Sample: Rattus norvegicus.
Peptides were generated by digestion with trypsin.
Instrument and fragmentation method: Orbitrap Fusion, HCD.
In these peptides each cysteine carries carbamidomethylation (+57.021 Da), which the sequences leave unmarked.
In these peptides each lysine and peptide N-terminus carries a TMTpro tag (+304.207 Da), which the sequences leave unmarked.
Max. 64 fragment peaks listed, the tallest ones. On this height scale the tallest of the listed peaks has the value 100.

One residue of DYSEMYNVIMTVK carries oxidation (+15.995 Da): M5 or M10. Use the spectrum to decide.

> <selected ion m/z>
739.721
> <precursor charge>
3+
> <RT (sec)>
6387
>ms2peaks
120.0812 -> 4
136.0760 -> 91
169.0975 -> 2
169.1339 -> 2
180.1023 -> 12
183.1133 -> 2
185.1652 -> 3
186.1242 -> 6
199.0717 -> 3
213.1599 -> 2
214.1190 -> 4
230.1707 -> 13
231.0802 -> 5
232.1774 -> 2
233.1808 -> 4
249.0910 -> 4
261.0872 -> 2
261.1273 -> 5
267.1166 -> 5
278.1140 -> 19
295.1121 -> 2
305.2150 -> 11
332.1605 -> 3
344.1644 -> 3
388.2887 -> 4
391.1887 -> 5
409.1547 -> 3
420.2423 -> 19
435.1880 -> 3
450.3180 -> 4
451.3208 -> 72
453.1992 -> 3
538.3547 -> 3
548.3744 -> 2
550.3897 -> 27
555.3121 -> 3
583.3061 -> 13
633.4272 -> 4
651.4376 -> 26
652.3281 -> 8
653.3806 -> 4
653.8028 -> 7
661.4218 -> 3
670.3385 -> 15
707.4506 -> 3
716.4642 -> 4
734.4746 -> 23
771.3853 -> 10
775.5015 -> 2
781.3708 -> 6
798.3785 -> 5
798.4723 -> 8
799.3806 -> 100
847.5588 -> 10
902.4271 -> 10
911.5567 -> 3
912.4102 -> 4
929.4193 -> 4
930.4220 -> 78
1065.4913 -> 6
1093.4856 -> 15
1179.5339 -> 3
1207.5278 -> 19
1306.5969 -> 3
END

The site is M10: DYSEMYNVIM(ox)TVK. Looking at b5 at 930.4220, b6 at 1093.4856 and b7 at 1207.5278, the match is with M10, not with M5.

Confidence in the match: 99%
Peaks accounted for:
  451.3208 y1
  550.3897 y2
  651.4376 y3
  798.4723 y4
  911.5567 y5
  420.2423 b1
  583.3061 b2
  670.3385 b3
  799.3806 b4
  930.4220 b5
  1093.4856 b6
  1207.5278 b7
  1306.5969 b8
  633.4272 y3-H2O
  734.4746 y4-CH4SO
  847.5588 y5-CH4SO
  652.3281 b3-H2O
  781.3708 b4-H2O
  912.4102 b5-H2O
  555.3121 a2
  771.3853 a4
  902.4271 a5
  1065.4913 a6
  1179.5339 a7
  185.1652 internal VI-CO
  186.1242 internal NV-CO
  213.1599 internal VI
  214.1190 internal NV
  231.0802 internal M(ox)T-H2O
  249.0910 internal M(ox)T
  261.1273 internal IM(ox)
  267.1166 internal MY-CO
  278.1140 internal YN
  295.1121 internal MY
  409.1547 internal MYN
  136.0760 imm. Y
  305.2150 cleaved tag